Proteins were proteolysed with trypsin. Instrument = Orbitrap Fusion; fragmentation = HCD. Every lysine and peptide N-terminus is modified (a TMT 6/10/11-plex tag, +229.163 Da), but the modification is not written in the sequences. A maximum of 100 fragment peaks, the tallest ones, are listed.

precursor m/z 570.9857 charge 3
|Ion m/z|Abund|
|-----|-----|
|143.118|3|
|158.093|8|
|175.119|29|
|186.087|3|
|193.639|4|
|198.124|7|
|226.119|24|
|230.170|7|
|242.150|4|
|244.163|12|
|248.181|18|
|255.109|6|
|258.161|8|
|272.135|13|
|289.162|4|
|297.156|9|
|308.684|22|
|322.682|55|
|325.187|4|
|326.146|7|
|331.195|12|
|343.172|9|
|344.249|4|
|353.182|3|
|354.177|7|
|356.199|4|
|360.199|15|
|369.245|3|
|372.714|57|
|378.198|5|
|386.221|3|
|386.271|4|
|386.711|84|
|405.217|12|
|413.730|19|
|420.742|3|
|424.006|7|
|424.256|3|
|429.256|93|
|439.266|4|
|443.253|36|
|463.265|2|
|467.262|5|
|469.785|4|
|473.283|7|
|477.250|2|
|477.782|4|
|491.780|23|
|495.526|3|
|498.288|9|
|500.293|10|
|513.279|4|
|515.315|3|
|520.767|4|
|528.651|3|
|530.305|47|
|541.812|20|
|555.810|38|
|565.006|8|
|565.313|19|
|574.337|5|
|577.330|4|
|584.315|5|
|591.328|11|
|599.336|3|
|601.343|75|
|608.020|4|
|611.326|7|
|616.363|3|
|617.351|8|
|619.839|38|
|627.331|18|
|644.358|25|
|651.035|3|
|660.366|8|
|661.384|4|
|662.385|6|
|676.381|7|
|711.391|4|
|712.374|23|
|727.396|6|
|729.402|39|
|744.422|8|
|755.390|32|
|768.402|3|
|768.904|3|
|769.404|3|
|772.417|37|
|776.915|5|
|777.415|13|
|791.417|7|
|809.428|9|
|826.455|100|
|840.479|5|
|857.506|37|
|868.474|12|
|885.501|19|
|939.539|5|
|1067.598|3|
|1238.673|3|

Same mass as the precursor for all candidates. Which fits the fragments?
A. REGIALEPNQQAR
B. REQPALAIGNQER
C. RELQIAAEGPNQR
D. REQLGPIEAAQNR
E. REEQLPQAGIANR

REEQLPQAGIANR, labeled E. Matching the b and y ions to the spectrum gives 5 for A, 6 for B, 6 for C, 6 for D and 27 for E.

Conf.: 99%
What each peak is:
| m/z | ion |
|---|---|
| 158.093 | y1-NH3 |
| 175.119 | y1 |
| 186.087 | int AN |
| 193.639 | b1²⁺ |
| 198.124 | int PQ-CO |
| 226.119 | int PQ |
| 230.170 | tag ion |
| 242.150 | int QL |
| 258.161 | b2²⁺ |
| 272.135 | y2-NH3 |
| 289.162 | y2 |
| 297.156 | int PQA |
| 322.682 | b3²⁺ |
| 343.172 | y3-NH3 |
| 354.177 | int PQAG |
| 360.199 | y3 |
| 378.198 | b4-NH3²⁺ |
| 386.271 | b1 |
| 386.711 | b4²⁺ |
| 405.217 | y8-NH3²⁺ |
| 413.730 | y8²⁺ |
| 443.253 | b5²⁺ |
| 467.262 | int QLPQ |
| 473.283 | y4 |
| 491.780 | b6²⁺ |
| 498.288 | b2-NH3 |
| 513.279 | y5-NH3 |
| 515.315 | b2 |
| 530.305 | y5 |
| 555.810 | b7²⁺ |
| 565.313 | p-NH3³⁺ |
| 584.315 | y6-NH3 |
| 591.328 | b8²⁺ |
| 601.343 | y6 |
| 611.326 | b9-NH3²⁺ |
| 616.363 | a3 |
| 619.839 | b9²⁺ |
| 627.331 | b3-NH3 |
| 644.358 | b3 |
| 676.381 | b10²⁺ |
| 712.374 | y7-NH3 |
| 729.402 | y7 |
| 744.422 | a4 |
| 755.390 | b4-NH3 |
| 772.417 | b4 |
| 809.428 | y8-NH3 |
| 826.455 | y8 |
| 857.506 | a5 |
| 868.474 | b5-NH3 |
| 885.501 | b5 |
| 939.539 | y9 |
| 1067.598 | y10 |
| 1238.673 | b9 |